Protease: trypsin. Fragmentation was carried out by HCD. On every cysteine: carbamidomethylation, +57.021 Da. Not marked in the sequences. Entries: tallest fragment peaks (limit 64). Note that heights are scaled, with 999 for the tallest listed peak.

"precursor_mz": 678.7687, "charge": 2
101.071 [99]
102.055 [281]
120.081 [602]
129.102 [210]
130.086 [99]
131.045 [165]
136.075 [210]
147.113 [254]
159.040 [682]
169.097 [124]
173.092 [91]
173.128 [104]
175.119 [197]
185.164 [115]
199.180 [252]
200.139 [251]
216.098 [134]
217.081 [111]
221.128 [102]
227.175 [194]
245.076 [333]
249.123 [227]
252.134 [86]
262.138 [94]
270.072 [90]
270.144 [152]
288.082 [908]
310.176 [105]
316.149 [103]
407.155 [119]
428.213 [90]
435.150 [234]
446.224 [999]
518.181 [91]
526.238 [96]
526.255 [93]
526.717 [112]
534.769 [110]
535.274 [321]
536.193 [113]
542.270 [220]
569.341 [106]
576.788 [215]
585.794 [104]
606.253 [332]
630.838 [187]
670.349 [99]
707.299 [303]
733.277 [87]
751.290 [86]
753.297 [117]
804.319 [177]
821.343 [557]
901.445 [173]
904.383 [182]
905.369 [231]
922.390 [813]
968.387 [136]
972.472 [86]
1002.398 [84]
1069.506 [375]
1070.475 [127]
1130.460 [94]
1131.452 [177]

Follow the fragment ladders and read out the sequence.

The precursor at m/z 678.7687 with charge 2+ has a neutral mass of 1355.523 Da.

y-ion series, C-terminus onward, starting at 19.018 (water plus a proton):
y1 147.113: +128.095 = K
y2 262.138: +115.025 = D
y4 446.224: +184.086 = possibly P + S
y5 606.253: +160.029 = C(+57.02)
y6 707.299: +101.046 = T
y7 821.343: +114.044 = N
y8 922.390: +101.047 = T
From the final y ion to the full peptide (MH+): 434.14 = a gap (residues unknown)

Series: b; read from: N-terminus; start: a proton (1.007):
b1 159.040: +158.033 = D with the terminal +43.01
b2 288.082: +129.042 = E
b3 435.150: +147.068 = F
b4 536.193: +101.043 = T
b6 751.290: +215.097 = possibly N + T, or Q + S

Result: (+43.01)-DEFTNTC[184.086]DK, incomplete where a mass is shown.

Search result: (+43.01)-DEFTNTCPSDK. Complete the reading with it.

184.086 Da is PS, whose residues add up to 184.085.
Calculated mass 1355.530 Da; observed 1355.523 Da.

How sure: confident, 99%
Peaks accounted for: 102.055 E immonium, 120.081 F immonium, 129.102 y1-H2O, 130.086 y1-NH3, 131.045 a1, 147.113 y1, 159.040 b1, 216.098 int. TN, 221.128 int. FT-CO, 249.123 int. FT, 262.138 y2, 270.072 b2-H2O, 288.082 b2, 407.155 a3, 428.213 y4-H2O, 435.150 b3, 446.224 y4, 518.181 b4-H2O, 526.717 y9-NH3²⁺, 536.193 b4, 606.253 y5, 707.299 y6, 733.277 b6-H2O, 751.290 b6, 804.319 y7-NH3, 821.343 y7, 904.383 y8-H2O, 905.369 y8-NH3, 922.390 y8